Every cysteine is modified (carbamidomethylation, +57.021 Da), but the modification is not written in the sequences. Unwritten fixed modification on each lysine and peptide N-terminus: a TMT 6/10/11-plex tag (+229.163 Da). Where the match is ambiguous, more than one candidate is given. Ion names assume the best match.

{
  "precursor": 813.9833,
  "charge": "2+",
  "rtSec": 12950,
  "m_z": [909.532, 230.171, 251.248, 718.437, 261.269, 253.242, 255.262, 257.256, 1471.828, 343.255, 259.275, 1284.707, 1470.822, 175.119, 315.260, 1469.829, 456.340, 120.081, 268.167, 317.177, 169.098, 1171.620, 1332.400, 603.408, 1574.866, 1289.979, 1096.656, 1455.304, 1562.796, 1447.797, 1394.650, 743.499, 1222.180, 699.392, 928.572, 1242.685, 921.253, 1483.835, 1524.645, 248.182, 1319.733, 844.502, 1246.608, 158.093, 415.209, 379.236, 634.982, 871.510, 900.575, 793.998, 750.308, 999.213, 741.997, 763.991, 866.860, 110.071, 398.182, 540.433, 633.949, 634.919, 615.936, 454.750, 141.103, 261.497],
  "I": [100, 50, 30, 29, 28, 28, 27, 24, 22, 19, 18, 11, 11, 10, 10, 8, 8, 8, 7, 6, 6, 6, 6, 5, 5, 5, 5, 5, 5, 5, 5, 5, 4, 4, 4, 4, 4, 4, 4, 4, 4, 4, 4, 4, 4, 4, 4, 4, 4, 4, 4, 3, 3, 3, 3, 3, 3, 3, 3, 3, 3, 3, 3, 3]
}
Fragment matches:
175.119  y(1)+
699.392  y(6)+
909.532  y(8)+
1171.620  y(10)+
1284.707  y(11)+
343.255  b(1)+
456.340  b(2)+
603.408  b(3)+
718.437  b(4)+
928.572  b(6)+
1096.656  b(8)+
158.093  y(1)-NH3+
415.209  y(3)-NH3+
315.260  a(1)+
900.575  a(6)+
268.167  internal PAV
379.236  internal PLPA
120.081  imm F
230.171  cleaved tag
Candidates:
  ILFDPLPAVWAR - 0.99
Elemental formula: C77[13C]4H124N17[15N]O17
Error: +1.5 ppm
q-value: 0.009
Protein match: Dynein axonemal heavy chain 7 (MGAL_10B016039, A0A8B6FCI2)
Location: 3930-3941
Neutral mass: 1625.952 Da
Order not fixed by the main ion series: P5-L6, P7-A8, V9-A11

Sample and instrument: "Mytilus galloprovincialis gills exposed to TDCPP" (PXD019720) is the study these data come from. The sample derives from Mytilus galloprovincialis. Cleaved with trypsin. For these measurements the instrument was LTQ Orbitrap Elite.